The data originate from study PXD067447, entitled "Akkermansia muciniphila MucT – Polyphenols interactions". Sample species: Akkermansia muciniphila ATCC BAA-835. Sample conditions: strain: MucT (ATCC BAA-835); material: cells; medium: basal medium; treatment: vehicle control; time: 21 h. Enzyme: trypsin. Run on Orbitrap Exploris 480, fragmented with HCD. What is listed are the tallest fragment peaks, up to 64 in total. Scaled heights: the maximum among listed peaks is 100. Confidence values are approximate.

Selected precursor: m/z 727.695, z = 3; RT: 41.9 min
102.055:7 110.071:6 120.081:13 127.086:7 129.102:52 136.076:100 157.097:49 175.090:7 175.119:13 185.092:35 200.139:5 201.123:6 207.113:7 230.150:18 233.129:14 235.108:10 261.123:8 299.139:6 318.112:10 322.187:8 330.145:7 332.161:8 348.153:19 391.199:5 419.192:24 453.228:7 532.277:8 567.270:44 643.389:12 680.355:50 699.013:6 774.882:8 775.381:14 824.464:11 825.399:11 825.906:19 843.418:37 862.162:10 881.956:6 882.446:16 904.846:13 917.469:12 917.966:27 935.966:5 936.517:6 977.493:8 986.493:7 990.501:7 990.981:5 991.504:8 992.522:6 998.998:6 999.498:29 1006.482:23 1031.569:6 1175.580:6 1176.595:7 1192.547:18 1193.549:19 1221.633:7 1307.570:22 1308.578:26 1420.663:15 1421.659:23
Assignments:
y1: 175.119
y2: 322.187
y3: 453.228
y4: 567.270
y5: 680.355
y6: 843.418
y7: 1006.482
y9: 1192.547
y10: 1307.570
y11: 1420.663
y12(2+): 774.882
y13(2+): 825.399
y15(2+): 917.469
y16(2+): 998.998
b2: 185.092
b3: 348.153
b4: 419.192
b5: 532.277
b3-H2O: 330.145
a2: 157.097
a4: 391.199
internal YA-CO: 207.113
internal TK: 230.150
internal PY-CO: 233.129
internal YA: 235.108
internal PY: 261.123
internal PYA: 332.161
immonium E: 102.055
immonium F: 120.081
immonium Y: 136.076
y12(2+) M+1: 775.381
y13(2+) M+1: 825.906
y9 M+1: 1193.549
y10 M+1: 1308.578
y11 M+1: 1421.659
Best hit: SPYAITKLDGEYYLNMFR (99%)
Chemical formula: C101H149N23O29S
Backbone bonds with an ion: 15 of 17
Species: Akkermansia muciniphila
Measured neutral mass: 2180.063 Da
Order taken from the database: S1-P2, G10-E11